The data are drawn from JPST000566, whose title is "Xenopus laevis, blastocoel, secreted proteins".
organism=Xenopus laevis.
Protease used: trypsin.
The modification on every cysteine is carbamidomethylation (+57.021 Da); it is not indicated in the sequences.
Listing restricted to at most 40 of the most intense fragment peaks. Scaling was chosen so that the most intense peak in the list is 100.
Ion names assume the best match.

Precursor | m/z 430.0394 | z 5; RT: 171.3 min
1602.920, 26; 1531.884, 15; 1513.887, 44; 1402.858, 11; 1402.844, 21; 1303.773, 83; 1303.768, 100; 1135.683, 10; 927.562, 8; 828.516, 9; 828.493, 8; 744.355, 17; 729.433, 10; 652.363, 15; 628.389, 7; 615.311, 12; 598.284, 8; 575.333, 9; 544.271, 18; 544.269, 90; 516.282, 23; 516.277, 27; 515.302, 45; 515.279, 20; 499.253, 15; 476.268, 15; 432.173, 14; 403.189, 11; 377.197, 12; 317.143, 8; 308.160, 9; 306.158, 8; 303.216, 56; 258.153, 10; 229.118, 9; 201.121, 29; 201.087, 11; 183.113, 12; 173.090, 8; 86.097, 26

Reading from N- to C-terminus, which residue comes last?
R, that is, arginine.

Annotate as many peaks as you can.
303.22 (y2 +KR) | 515.30 (y4 +PD) | 258.15 (y4(2+)) | 628.39 (y5 +L) | 729.43 (y6 +T) | 828.49 (y7 +V) | 927.56 (y8 +V) | 1135.68 (y10 +HA) | 1303.77 (y12 +PA) | 1402.84 (y13 +V) | 1531.88 (y14 +E) | 1602.92 (y15 +A) | 317.14 (b2 +RC) | 544.27 (b4 +NL) | 615.31 (b5 +A) | 308.16 (b5(2+)) | 744.36 (b6 +E) | 1513.89 (y14-H2O) | 598.28 (b5-NH3) | 403.19 (a3) | 516.28 (a4) | 201.09 (internal-AE) | 229.12 (internal-EV) | 306.16 (internal-PAH) | 377.20 (internal-PAHA) | 476.27 (internal-PAHAV) | 575.33 (internal-PAHAVV) | 86.10 (imm(L/I))

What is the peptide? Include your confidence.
{"RCNLAEVPAHAVVTLPDKR": "99%"}

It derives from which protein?
Serotransferrin-A isoform X1 (tf.S, A0A8J1KRB1), residues 597 to 615; it is shared, with other genes numbering 1.

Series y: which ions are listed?
y2, y4, y5, y6, y7, y8, y10, y12, y13, y14 and y15.

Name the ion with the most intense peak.
That peak, m/z 1303.768, is y12: the last 12 residues (PAHAVVTLPDKR), charge 1+.

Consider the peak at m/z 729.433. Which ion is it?
m/z 729.433 corresponds to y6, i.e. the last 6 residues (TLPDKR), charge 1+.